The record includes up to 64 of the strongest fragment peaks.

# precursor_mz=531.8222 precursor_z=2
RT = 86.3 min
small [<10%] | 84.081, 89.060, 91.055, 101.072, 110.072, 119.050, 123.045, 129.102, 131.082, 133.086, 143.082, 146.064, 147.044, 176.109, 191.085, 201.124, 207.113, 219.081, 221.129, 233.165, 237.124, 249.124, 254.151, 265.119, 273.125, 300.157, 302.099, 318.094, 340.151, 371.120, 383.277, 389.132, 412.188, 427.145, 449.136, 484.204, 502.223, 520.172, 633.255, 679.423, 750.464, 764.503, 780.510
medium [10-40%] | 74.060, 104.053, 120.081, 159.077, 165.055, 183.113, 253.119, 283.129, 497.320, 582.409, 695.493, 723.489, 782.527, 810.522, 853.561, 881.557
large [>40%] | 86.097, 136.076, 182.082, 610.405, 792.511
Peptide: RILGGLLSAY
Probability correct: 0.99
Modifications: none
Formula: C49H83N13O13
Theoretical neutral mass: 1061.6233 Da
Bonds covered: 6 of 9
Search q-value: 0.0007
Source protein: Endoplasmic reticulum mannosyl-oligosaccharide 1,2-alpha-mannosidase (MAN1B1, Q9UKM7)
Protein positions: 334-343
Precursor neutral mass: 1061.630 Da
Annotation:
182.082 → y1
253.119 → y2
340.151 → y3
383.277 → b3
497.320 → b5
610.405 → b6
723.489 → b7
810.522 → b8
881.557 → b9
792.511 → b8-H2O
582.409 → a6
695.493 → a7
782.527 → a8
853.561 → a9
131.082 → internal-SA-CO
159.077 → internal-SA
183.113 → internal-LS-H2O
201.124 → internal-LS
86.097 → Imm-L/I
136.076 → Imm-Y

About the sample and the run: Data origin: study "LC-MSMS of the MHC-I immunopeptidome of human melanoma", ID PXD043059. Origin (species): Homo sapiens. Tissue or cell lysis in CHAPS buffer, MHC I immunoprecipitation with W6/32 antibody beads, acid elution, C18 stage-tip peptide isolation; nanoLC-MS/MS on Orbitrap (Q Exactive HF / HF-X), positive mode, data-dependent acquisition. Sample conditions: extract: MHC class I immunoprecipitated peptides. The analysis was done without digesting the sample with a protease.